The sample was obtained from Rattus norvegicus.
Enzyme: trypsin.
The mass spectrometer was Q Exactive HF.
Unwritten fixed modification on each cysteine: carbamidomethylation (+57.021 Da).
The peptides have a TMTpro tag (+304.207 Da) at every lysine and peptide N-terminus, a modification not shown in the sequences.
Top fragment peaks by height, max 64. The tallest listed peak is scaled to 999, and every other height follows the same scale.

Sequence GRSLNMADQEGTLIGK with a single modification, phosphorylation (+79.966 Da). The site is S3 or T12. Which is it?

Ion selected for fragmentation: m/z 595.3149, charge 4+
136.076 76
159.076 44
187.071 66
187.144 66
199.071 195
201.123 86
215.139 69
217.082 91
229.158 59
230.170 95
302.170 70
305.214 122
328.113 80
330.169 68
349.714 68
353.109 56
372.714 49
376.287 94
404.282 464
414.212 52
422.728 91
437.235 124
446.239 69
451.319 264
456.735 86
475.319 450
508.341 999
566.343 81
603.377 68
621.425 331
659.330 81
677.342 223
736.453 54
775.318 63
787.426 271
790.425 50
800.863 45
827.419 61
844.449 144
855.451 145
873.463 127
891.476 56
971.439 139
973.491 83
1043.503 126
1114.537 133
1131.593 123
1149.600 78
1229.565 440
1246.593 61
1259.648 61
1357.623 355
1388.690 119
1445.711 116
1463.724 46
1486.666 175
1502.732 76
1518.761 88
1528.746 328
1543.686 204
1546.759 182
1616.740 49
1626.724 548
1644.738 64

The modification resides on S3; written in full, GRS(+79.97)LNMADQEGTLIGK. A modification at S3 accounts for b8 at 1229.565, b9 at 1357.623 and b11 at 1543.686, whereas one at T12 does not.

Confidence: 99%
Assigned peaks:
508.341	y2
1626.724	b12-18
1229.565	b8
1357.623	b9
621.425	y3
451.319	y1
1543.686	b11
1546.759	b12-98
1486.666	b10
1114.537	b7
1043.503	b6
1131.593	b8-98
305.214	cleaved tag
1388.690	b10-98
1445.711	b11-98
456.735	b5(2+)
566.343	y8-18(2+)
215.139	int TL
187.144	int TL-28
187.071	int AD
1644.738	b12
1259.648	b9-98
1616.740	a12
159.076	int GT